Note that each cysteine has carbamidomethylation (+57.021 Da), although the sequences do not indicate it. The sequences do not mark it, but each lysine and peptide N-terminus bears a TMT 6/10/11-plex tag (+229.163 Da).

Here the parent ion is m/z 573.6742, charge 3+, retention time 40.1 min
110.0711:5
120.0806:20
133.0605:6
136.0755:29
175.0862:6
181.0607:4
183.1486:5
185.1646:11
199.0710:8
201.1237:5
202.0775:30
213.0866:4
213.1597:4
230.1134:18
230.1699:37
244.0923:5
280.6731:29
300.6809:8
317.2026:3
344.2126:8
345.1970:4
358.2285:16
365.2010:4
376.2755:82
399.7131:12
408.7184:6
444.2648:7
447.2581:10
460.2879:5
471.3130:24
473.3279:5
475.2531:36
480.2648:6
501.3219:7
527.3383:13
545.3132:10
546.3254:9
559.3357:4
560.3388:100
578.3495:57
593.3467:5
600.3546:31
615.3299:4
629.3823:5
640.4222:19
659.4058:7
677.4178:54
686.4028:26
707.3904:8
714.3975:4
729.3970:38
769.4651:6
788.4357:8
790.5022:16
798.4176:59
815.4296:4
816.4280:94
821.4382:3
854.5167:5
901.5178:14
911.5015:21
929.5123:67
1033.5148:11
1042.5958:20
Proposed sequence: QIEESLLVW(ox)K - fairly confident, 90%
Molecular formula: C74[13C]8H133N15[15N]2O22 | Error: -0.7 ppm | Cleavages seen: 9 of 9 | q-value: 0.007 | Order not shown by the fragments: none
Assignments: 560.3388 -> y7++ | 816.4280 -> b5 | 376.2755 -> y1 | 929.5123 -> b6 | 798.4176 -> b5-H2O | 578.3495 -> y2 | 677.4178 -> y3 | 729.3970 -> b4 | 230.1699 -> intact tag | 600.3546 -> b3 | 471.3130 -> b2 | 911.5015 -> b6-H2O | 1042.5958 -> b7 | 790.5022 -> y4 | 358.2285 -> b1 | 901.5178 -> a6 | 185.1646 -> internal-LV-CO | 788.4357 -> a5 | 659.4058 -> y3-H2O | 201.1237 -> internal-SL | 213.1597 -> internal-LV

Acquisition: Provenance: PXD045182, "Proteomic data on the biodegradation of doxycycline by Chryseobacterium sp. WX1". Species: Chryseobacterium sp. P567. Sample details: strain: WX1; material: cells; time: 24 h; medium: doxycycline degradation medium. Digestion was done with trypsin. MS2 spectra: HCD, acquired on Orbitrap Exploris 480.